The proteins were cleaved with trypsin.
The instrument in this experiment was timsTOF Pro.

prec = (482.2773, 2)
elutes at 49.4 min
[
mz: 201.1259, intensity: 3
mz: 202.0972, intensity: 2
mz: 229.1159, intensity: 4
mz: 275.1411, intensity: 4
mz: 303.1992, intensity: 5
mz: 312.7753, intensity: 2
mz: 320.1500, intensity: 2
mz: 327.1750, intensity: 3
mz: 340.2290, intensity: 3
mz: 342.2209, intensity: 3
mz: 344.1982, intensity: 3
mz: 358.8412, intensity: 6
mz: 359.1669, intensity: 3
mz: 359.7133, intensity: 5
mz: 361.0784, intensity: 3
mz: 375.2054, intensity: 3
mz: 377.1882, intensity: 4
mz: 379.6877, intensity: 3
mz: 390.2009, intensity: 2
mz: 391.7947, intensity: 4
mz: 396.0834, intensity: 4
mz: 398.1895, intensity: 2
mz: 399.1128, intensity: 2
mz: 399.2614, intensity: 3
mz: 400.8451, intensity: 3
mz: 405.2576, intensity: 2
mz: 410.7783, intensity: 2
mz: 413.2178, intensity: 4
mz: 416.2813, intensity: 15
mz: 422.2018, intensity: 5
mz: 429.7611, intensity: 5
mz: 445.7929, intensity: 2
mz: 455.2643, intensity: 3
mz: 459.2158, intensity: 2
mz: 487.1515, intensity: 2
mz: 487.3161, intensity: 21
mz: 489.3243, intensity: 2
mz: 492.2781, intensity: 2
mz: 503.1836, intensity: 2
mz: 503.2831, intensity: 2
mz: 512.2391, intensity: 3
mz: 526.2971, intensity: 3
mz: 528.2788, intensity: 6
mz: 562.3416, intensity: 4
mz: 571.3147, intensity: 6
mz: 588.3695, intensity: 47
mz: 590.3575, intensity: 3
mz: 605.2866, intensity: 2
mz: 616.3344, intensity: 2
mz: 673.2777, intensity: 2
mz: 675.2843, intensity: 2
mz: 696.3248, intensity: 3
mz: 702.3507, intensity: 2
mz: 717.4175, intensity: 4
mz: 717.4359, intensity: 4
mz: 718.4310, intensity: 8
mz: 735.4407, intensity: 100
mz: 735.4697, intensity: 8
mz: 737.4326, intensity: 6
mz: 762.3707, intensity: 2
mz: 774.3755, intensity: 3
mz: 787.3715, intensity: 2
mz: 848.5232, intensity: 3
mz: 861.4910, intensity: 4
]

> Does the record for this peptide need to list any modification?
No, there is none to report.

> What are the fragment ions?
y3 (303.20) | y4 (416.28) | y5 (487.32) | y6 (588.37) | y7 (735.44) | y8 (848.52) | b2 (229.12) | y4-NH3 (399.26) | y7-H2O (717.44) | y7-NH3++ (359.71) | b4-H2O (459.22) | a2 (201.13)

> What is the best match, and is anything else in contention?
DLFTALGVK [almost certain]